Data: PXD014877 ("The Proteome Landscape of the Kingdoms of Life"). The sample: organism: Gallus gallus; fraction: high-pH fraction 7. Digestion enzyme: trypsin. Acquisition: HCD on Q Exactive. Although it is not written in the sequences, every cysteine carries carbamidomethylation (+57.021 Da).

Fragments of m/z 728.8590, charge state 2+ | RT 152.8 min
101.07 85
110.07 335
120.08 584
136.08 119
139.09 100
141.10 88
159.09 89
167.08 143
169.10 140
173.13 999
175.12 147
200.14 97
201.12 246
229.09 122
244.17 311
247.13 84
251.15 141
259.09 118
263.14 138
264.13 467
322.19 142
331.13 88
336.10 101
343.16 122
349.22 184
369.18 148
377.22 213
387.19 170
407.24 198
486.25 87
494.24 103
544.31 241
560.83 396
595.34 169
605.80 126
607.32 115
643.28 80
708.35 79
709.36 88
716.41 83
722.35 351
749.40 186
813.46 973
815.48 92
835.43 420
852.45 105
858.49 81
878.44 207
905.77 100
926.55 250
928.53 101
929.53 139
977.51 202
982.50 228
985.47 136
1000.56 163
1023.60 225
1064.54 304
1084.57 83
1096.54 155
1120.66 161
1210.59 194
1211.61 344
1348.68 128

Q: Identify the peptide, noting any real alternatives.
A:
1. HLNEIDLFNNID	99%

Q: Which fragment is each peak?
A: [(120.08, "imm(F)"), (835.43, "b7"), (722.35, "b6"), (110.07, "imm(H)"), (982.50, "b8"), (1210.59, "b10"), (1096.54, "b9"), (251.15, "b2"), (605.80, "b10^2"), (343.16, "y3-H2O"), (607.32, "b5"), (494.24, "b4"), (247.13, "y2")]

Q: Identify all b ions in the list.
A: b2, b4, b5, b6, b7, b8, b9 and b10.

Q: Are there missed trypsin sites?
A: No, none.

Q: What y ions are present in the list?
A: y2.

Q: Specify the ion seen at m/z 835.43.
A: Peak m/z 835.43 -> b7: the first 7 residues (HLNEIDL), charge 1+.